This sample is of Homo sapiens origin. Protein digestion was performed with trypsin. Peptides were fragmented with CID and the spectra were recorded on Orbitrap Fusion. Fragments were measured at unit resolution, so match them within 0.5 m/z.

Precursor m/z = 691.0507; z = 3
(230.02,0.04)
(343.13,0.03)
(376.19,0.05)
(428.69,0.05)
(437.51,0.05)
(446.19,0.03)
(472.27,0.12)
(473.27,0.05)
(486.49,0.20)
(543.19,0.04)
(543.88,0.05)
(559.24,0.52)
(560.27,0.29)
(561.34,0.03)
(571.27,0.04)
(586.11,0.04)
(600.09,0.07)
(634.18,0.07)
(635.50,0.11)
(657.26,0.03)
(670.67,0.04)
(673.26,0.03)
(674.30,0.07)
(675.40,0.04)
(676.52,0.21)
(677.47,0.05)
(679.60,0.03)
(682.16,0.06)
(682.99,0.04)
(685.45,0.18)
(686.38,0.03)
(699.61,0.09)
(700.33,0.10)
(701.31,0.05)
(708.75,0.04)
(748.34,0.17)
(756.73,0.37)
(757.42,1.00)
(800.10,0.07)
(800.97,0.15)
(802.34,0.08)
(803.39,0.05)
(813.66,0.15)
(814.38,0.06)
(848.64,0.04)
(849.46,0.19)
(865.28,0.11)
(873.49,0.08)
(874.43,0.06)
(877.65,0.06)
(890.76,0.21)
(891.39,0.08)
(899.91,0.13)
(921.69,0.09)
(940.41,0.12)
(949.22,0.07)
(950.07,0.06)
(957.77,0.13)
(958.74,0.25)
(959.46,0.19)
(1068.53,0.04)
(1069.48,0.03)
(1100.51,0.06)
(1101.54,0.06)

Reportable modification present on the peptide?
Yes. Modification(s): a TMT 6/10/11-plex tag on the N-terminus.

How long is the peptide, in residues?
A total of 16 residues.

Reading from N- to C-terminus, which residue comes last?
Arginine, R.

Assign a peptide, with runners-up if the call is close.
(+229.16)-LEVERDNLAQDLATVR (confident)

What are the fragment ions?
343.13	b1
446.19	y4
472.27	b2
473.27	b2 iso1
486.49	b6²⁺
559.24	y5
571.27	b3
635.50	b9²⁺
674.30	y6
675.40	y6 iso1
699.61	b10²⁺
700.33	b4
701.31	b4 iso1
748.34	b11-NH3²⁺ or b11-H2O²⁺
756.73	b11²⁺
802.34	y7
803.39	y7 iso1
813.66	b12²⁺
849.46	b13²⁺
865.28	y15²⁺
873.49	y8
874.43	y8 iso1
899.91	b14²⁺
940.41	b15-H2O²⁺ or b15-NH3²⁺
949.22	b15²⁺
1068.53	b7-NH3
1069.48	b7-NH3 iso1
1100.51	y10

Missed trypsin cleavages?
1; cleavage was missed after R5.

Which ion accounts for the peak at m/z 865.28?
Assignment for m/z 865.28: y15²⁺, i.e. the last 15 residues (EVERDNLAQDLATVR), charge 2+.

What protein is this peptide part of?
Glial fibrillary acidic protein (GFAP, P14136), residues 137 to 152.

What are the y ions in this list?
y4, y5, y6, y7, y8, y10 and y15.